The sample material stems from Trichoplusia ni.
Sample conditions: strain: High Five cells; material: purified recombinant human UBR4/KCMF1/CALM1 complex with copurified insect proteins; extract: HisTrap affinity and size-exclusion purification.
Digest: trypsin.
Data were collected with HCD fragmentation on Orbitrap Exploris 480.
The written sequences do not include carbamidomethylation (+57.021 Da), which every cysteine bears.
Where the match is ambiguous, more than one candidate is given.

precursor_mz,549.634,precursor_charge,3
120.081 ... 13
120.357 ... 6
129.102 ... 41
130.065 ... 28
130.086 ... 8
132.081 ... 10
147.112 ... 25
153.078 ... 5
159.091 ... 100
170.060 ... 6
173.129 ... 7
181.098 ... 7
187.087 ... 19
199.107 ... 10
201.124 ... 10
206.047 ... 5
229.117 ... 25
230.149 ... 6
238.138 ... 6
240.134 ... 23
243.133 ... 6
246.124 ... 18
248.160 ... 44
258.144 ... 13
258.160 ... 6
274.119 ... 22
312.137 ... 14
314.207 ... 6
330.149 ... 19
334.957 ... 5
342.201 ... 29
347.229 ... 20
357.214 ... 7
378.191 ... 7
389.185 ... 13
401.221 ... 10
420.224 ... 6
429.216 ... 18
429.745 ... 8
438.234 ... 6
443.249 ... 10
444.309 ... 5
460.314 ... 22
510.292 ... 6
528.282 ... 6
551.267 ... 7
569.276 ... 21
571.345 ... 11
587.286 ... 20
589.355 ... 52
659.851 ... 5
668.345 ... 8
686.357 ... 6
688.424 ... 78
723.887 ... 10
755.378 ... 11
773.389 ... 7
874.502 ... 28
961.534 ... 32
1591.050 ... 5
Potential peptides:
1. EKPTMVSWVELVTK | confident
Elemental formula: C75H123N17O22S
Theoretical neutral mass: 1645.8749 Da
Matched intensity: 81%
Organism: Trichoplusia ni
Neutral mass: 1645.880 Da
Stretches of unproven order: E1-K2, P3-M5
Labelled peaks: y1-H2O (129.102), y1-NH3 (130.086), y1 (147.112), imm. W (159.091), int VT-CO (173.129), int PT-H2O (181.098), int PT (199.107), int VT (201.124), int VE (229.117), a2 (230.149), b2-H2O (240.134), int EL (243.133), int SW-CO (246.124), y2 (248.160), b2 (258.144), int SW (274.119), int PTM-H2O (312.137), int LVT (314.207), int PTM (330.149), int VEL (342.201), y3 (347.229), b7-H2O 2+ (378.191), int PTMV (429.216), b4-H2O (438.234), int ELVT (443.249), y4 (460.314), int WVEL (528.282), b5-H2O (569.276), y5-H2O (571.345), b5 (587.286), y5 (589.355), b6-H2O (668.345), b6 (686.357), y6 (688.424), b7-H2O (755.378), b7 (773.389), y7 (874.502), y8 (961.534)